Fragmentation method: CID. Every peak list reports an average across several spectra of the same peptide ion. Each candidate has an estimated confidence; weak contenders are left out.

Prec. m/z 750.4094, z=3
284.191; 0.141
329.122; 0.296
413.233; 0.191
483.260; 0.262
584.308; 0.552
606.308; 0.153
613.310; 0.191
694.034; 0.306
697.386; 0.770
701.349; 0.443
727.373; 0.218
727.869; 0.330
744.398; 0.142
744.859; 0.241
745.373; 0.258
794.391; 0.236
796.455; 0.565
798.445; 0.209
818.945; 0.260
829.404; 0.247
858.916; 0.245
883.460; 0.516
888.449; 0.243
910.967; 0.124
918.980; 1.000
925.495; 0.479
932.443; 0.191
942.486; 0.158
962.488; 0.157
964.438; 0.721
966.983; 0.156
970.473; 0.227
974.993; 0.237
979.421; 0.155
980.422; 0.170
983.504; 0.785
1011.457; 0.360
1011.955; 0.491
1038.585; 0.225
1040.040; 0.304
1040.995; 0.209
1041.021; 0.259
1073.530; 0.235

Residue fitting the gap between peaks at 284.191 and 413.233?
The gap equals 129.042 and corresponds to glutamate (E), which has a residue mass of 129.043.

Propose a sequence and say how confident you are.
GLLEAENDKLQLEVLTAQHK, confident

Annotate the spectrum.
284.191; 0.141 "b3"
329.122; 0.296 "unassigned"
413.233; 0.191 "b4"
483.260; 0.262 "y4"
584.308; 0.552 "y5"
606.308; 0.153 "b11++"
613.310; 0.191 "b6"
694.034; 0.306 "unassigned"
697.386; 0.770 "y6"
701.349; 0.443 "unassigned"
727.373; 0.218 "unassigned"
727.869; 0.330 "unassigned"
744.398; 0.142 "precursor-H2O+++"
744.859; 0.241 "unassigned"
745.373; 0.258 "unassigned"
794.391; 0.236 "unassigned"
796.455; 0.565 "y7"
798.445; 0.209 "unassigned"
818.945; 0.260 "y14++"
829.404; 0.247 "unassigned"
858.916; 0.245 "unassigned"
883.460; 0.516 "y15++"
888.449; 0.243 "unassigned"
910.967; 0.124 "b17-NH3++"
918.980; 1.000 "y16++"
925.495; 0.479 "y8"
932.443; 0.191 "unassigned"
942.486; 0.158 "a9"
962.488; 0.157 "unassigned"
964.438; 0.721 "unassigned"
966.983; 0.156 "unassigned"
970.473; 0.227 "b9"
974.993; 0.237 "b18-NH3++"
979.421; 0.155 "unassigned"
980.422; 0.170 "unassigned"
983.504; 0.785 "b18++"
1011.457; 0.360 "unassigned"
1011.955; 0.491 "unassigned"
1038.585; 0.225 "y9"
1040.040; 0.304 "y18++"
1040.995; 0.209 "unassigned"
1041.021; 0.259 "unassigned"
1073.530; 0.235 "unassigned"

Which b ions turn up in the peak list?
b3, b4, b6, b9, b11 and b18.

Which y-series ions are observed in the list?
y4, y5, y6, y7, y8, y9, y14, y15, y16 and y18.

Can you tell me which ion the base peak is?
The peak at m/z 918.980 belongs to y16++, i.e. the last 16 residues (AENDKLQLEVLTAQHK), charge 2+.